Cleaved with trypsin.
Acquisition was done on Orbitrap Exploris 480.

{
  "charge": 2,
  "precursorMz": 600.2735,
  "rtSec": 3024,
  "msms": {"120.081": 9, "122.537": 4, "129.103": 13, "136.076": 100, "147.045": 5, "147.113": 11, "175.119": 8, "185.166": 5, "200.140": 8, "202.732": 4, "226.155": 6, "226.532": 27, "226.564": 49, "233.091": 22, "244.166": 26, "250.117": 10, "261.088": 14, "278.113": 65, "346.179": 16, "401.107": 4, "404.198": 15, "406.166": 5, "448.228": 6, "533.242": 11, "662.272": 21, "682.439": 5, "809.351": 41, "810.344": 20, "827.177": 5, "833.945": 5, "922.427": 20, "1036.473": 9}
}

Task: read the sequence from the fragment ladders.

The precursor has m/z 600.2735 and charge 2+, which gives a neutral mass of 1198.532 Da.

The y series is read from the C-terminus and starts from water plus a proton (19.018):
y1 147.113: +128.095 = K
y2 244.166: +97.053 = P
y3 404.198: +160.032 = C(+57.02)
y4 533.242: +129.044 = E
y5 662.272: +129.030 = E
y6 809.351: +147.079 = F
y7 922.427: +113.076 = L/I
y8 1036.473: +114.046 = N
Delta (MH+ - last y): 163.07 = Y

The sequence assigned to this spectrum is YNIFEEC[Carbamidomethyl]PK, and its computed mass is 1198.533 Da. The ladders do not distinguish L from I.

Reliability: firm, 99%
Peak annotations:
136.08: imm Y
278.11: b2+
809.35: y6+
244.17: y2+
662.27: y5+
922.43: y7+
404.20: y3+
261.09: b2-NH3+
129.10: y1-H2O+
533.24: y4+
147.11: y1+
250.12: a2+
120.08: imm F
1036.47: y8+
226.16: y2-H2O+